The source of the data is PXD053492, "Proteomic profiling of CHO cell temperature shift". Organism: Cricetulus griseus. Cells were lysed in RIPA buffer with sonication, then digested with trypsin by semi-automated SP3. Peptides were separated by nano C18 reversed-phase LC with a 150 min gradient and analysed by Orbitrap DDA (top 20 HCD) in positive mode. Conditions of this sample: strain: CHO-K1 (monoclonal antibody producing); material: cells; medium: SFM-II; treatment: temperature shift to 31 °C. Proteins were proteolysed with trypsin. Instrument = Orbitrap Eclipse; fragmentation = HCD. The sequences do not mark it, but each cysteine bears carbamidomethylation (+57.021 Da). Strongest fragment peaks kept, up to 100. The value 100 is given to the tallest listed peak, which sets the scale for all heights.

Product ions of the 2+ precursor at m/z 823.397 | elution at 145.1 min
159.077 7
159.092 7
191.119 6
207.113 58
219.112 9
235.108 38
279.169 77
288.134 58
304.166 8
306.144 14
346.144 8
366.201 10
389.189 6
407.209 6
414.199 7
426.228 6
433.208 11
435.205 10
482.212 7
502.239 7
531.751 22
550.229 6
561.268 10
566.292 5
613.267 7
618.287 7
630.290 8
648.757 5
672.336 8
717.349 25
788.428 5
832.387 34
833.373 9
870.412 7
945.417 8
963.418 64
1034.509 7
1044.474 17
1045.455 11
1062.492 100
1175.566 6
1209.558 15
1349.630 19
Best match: FGVEQGVDMVFASFI 0.99
Mods: none | Elemental formula: C77H112N16O22S | Intensity explained: 82% | Measured neutral mass: 1644.779 Da | Termini: one end was not made by the enzyme | Residues the ladder does not order: F1-V3, F14-I15
Fragment ions:
159.077 int(AS)
191.119 int(FA-CO)
207.113 int(SF-CO)
219.112 int(FA)
235.108 int(SF)
279.169 y2
288.134 int(FAS-H2O)
304.166 b3
306.144 int(FAS)
346.144 int(VDM)
366.201 y3
414.199 int(GVEQ)
433.208 b4
561.268 b5
566.292 y5-H2O
618.287 b6
717.349 b7
832.387 b8
945.417 b9-H2O
963.418 b9
1044.474 b10-H2O
1045.455 b10-NH3
1062.492 b10
1209.558 b11
1349.630 b13-H2O